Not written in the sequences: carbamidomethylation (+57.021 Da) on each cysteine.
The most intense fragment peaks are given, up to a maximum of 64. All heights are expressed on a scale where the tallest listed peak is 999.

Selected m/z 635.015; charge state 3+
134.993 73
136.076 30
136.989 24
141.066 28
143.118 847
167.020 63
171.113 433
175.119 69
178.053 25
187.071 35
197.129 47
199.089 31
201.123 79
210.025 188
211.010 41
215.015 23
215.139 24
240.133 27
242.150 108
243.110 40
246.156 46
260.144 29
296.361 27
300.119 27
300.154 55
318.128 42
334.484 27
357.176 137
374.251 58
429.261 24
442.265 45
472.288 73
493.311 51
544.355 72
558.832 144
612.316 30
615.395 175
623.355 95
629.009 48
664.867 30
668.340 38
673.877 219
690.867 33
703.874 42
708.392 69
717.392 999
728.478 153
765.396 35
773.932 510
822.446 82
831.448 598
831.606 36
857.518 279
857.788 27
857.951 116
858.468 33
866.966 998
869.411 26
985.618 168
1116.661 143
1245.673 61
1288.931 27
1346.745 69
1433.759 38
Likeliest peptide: GLADISTEMKELAK[Acetyl]KAR
Confidence in the match: high
Elemental formula: C81H143N23O27S; Theoretical neutral mass: 1902.0244 Da; Matched intensity: 84%; Backbone bonds with an ion: 15 of 16; Measured neutral mass: 1902.023 Da; Residues whose order the peaks leave open: G1-L2
Fragment assignments: 143.12 -> a2+; 171.11 -> b2+; 175.12 -> y1+; 187.07 -> AD internal; 201.12 -> IS internal; 242.15 -> b3+; 246.16 -> y2+; 260.14 -> MK internal; 300.12 -> STE-H2O internal; 300.15 -> LAD internal; 318.13 -> STE internal; 357.18 -> b4+; 374.25 -> y3+; 429.26 -> y7++; 442.27 -> KELA internal; 493.31 -> y8++; 544.36 -> y4+; 558.83 -> y9++; 615.40 -> y5+; 623.36 -> y10++; 629.01 -> p-H2O+++; 664.87 -> y11-H2O++; 673.88 -> y11++; 708.39 -> y12-H2O++; 717.39 -> y12++; 728.48 -> y6+; 765.40 -> b14++; 773.93 -> y13++; 822.45 -> y14-H2O++; 831.45 -> y14++; 857.52 -> y7+; 866.97 -> y15++; 985.62 -> y8+; 1116.66 -> y9+; 1346.75 -> y11+

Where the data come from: Organisms in this study: Leishmania tarentolae and Trypanosoma cruzi cruzi. Proteins precipitated in cold ammonium acetate/methanol, digested with trypsin, analysed by nanoLC-MS/MS on a Q Exactive Plus with EASY-nanoLC 1000, label-free.